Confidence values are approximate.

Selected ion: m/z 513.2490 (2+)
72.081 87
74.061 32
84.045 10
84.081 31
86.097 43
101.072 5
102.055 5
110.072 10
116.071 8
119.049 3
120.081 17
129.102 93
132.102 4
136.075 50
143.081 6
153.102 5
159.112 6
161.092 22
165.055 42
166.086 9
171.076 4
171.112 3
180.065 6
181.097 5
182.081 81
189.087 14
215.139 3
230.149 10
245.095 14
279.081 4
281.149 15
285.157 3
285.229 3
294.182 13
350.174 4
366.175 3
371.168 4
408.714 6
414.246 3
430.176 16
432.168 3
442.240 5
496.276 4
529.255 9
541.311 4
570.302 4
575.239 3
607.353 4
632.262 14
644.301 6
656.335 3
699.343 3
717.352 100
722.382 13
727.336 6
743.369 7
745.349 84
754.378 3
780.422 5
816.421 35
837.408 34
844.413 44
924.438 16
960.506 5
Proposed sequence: TSDDRGIVY (near certain)
Modifications: none
Calculated mass: 1024.4825 Da
Error: +0.9 ppm
Matched intensity: 64%
Backbone bonds with an ion: 8 of 8
Taxon: Homo sapiens
Residues the ladder does not order: none
Interpreted peaks: 72.081 [imm(V)]; 74.061 [a1]; 86.097 [imm(L/I)]; 136.075 [imm(Y)]; 161.092 [a2]; 171.076 [b2-H2O]; 171.112 [int(GI)]; 182.081 [y1]; 189.087 [b2]; 281.149 [y2]; 442.240 [int(DRGI)]; 575.239 [b5]; 607.353 [y5]; 632.262 [b6]; 717.352 [a7]; 722.382 [y6]; 727.336 [b7-H2O]; 745.349 [b7]; 816.421 [a8]; 837.408 [y7]; 844.413 [b8]; 924.438 [y8]

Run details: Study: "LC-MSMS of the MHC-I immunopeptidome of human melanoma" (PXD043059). The sample comes from Homo sapiens. Conditions of this sample: extract: MHC class I immunoprecipitated peptides. The peptides went into the measurement without being digested by a protease. Analysis was carried out on orbitrap.